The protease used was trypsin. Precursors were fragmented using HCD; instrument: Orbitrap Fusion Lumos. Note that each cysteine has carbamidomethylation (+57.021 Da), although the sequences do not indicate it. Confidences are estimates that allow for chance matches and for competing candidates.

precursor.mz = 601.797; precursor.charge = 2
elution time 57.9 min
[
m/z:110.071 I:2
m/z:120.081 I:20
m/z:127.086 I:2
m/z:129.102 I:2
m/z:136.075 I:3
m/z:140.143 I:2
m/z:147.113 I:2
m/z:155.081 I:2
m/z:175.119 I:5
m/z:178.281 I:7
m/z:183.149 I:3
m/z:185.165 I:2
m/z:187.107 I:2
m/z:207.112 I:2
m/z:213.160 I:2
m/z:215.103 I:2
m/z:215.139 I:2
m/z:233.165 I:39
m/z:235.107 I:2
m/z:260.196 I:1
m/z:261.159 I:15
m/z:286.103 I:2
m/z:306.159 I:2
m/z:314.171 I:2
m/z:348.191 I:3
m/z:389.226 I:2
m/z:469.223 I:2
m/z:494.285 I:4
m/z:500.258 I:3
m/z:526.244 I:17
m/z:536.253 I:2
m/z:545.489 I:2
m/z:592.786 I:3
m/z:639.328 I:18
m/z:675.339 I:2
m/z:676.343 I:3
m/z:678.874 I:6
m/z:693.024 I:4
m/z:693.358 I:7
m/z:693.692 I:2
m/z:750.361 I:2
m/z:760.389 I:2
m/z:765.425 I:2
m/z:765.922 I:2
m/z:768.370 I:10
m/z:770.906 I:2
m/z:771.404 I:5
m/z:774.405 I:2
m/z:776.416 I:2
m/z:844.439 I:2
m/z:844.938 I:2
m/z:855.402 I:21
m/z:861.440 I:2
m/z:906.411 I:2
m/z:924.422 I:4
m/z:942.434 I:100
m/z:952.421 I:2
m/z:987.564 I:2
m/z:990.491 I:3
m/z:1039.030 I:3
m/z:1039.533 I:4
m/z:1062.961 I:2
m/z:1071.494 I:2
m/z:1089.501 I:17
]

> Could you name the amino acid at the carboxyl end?
That is arginine (R).

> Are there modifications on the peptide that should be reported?
No modification to report.

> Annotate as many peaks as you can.
175.12 is y1 | 306.16 is y2 | 469.22 is y3 | 526.24 is y4 | 639.33 is y5 | 768.37 is y6 | 855.40 is y7 | 942.43 is y8 | 1089.50 is y9 | 261.16 is b2 | 348.19 is b3 | 750.36 is y6-H2O | 924.42 is y8-H2O | 1071.49 is y9-H2O | 536.25 is y9-H2O(2+) | 233.17 is a2 | 592.79 is precursor-H2O(2+) | 207.11 is int(FS-CO) | 235.11 is int(FS) | 120.08 is imm. F | 136.08 is imm. Y

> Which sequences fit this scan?
1. LFSSELGYMR | 99%

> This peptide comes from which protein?
Importin-7 (IPO7, O95373), residues 464 to 473.

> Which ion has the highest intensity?
At m/z 942.434 the ion is y8, which denotes the last 8 residues (SSELGYMR), charge 1+.

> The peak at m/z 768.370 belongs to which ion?
The identity of the m/z 768.370 peak is y6: the last 6 residues (ELGYMR), charge 1+.